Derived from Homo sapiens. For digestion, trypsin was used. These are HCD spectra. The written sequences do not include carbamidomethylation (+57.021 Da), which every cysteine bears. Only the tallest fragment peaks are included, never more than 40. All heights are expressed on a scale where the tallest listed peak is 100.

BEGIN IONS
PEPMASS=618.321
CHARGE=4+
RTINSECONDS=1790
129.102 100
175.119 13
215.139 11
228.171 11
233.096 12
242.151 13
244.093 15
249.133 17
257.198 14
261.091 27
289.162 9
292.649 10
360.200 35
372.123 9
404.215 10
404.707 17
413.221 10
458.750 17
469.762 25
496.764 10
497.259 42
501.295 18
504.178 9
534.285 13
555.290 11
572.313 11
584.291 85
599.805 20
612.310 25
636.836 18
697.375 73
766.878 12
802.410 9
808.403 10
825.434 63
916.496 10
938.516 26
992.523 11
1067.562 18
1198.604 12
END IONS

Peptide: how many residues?
Peptide length = 21 residues.

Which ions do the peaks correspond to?
175.119 = y1+; 289.162 = y2+; 360.200 = y3+; 497.259 = y4+; 249.133 = y4++; 584.291 = y5+; 292.649 = y5++; 697.375 = y6+; 825.434 = y7+; 413.221 = y7++; 938.516 = y8+; 469.762 = y8++; 1067.562 = y9+; 534.285 = y9++; 1198.604 = y10+; 599.805 = y10++; 228.171 = b2+; 916.496 = b8+; 458.750 = b8++; 572.313 = b10++; 636.836 = b11++; 766.878 = b13++; 808.403 = y7-NH3+; 404.215 = y7-H2O++; 404.707 = y7-NH3++; 233.096 = internal ME-CO; 242.151 = internal IQ; 244.093 = internal NE; 257.198 = internal KK; 261.091 = internal ME; 504.178 = internal NEME

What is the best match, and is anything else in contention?
VKKKMEGDLNEMEIQLSHANR [0.98]

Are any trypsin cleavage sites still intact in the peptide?
Count: 3. Location: after K2, K3 and K4.

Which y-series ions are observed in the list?
y1, y2, y3, y4, y5, y6, y7, y8, y9 and y10.

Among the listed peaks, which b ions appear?
b2, b8, b10, b11 and b13.